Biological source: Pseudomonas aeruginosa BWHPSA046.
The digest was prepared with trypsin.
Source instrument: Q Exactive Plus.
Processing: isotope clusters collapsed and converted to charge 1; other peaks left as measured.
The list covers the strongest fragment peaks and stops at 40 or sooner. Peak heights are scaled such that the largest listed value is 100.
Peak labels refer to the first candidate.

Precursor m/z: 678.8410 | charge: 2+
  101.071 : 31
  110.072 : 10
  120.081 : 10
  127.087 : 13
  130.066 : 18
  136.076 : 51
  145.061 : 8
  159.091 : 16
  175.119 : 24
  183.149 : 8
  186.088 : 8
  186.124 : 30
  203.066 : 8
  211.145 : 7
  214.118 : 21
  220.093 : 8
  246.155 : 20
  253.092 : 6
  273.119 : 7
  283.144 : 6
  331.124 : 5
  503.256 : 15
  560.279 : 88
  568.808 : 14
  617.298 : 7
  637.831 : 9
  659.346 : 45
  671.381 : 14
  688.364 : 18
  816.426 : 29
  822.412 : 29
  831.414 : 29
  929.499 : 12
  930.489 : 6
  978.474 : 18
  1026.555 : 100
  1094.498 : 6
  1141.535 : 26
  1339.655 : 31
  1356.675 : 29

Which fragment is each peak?
imm Q: 101.071
y1: 175.119
b2: 203.066
y2: 246.155
b3: 331.124
y10-H2O²⁺: 568.808
y6: 688.364
y7: 816.426
y8: 929.499
y9: 1026.555
b10-NH3: 1094.498
precursor: 1356.675

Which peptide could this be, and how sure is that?
SDQPLQDDVLAR
Estimated confidence: 0.99
Other possibilities: n/a

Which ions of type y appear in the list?
y1, y2, y6, y7, y8 and y9.